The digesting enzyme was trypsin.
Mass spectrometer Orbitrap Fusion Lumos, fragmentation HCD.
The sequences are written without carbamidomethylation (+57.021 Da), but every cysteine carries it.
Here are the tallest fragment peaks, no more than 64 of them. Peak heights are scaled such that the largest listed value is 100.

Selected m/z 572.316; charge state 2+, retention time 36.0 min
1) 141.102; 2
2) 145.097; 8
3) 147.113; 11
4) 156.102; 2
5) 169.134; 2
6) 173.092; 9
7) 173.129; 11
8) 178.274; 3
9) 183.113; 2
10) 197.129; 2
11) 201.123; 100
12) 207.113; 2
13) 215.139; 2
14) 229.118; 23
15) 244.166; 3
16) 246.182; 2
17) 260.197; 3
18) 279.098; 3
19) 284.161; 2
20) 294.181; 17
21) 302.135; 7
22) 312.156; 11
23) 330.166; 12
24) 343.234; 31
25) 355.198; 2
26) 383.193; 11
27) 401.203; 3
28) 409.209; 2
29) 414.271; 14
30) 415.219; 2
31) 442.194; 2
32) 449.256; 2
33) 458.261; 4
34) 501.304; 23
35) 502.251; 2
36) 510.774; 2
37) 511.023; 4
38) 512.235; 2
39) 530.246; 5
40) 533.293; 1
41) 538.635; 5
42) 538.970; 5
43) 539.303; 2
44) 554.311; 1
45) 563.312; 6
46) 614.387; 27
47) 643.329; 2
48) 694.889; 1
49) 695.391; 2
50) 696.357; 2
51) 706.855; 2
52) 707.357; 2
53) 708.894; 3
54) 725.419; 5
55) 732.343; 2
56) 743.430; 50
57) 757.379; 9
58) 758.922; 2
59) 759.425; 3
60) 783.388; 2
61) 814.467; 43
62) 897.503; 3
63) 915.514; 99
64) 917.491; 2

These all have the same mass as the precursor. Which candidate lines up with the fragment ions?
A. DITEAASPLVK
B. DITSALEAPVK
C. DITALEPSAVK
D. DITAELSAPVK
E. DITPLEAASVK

DITAELSAPVK, choice D.

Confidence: 99%
Annotated peaks: y1 = 147.113; y2 = 246.182; y3 = 343.234; y4 = 414.271; y5 = 501.304; y6 = 614.387; y7 = 743.430; y8 = 814.467; y9 = 915.514; y9^2 = 458.261; b2 = 229.118; b3 = 330.166; b4 = 401.203; b5 = 530.246; b6 = 643.329; y7-18 = 725.419; y9-18 = 897.503; y9-18^2 = 449.256; b3-18 = 312.156; b4-18 = 383.193; b5-18 = 512.235; b8-18 = 783.388; a2 = 201.123; a5 = 502.251; p-18^2 = 563.312; internal TA-28 = 145.097; internal PV-28 = 169.134; internal TA = 173.092; internal PV = 197.129; internal IT = 215.139; internal TAE = 302.135; internal SAPV = 355.198; internal ITAE = 415.219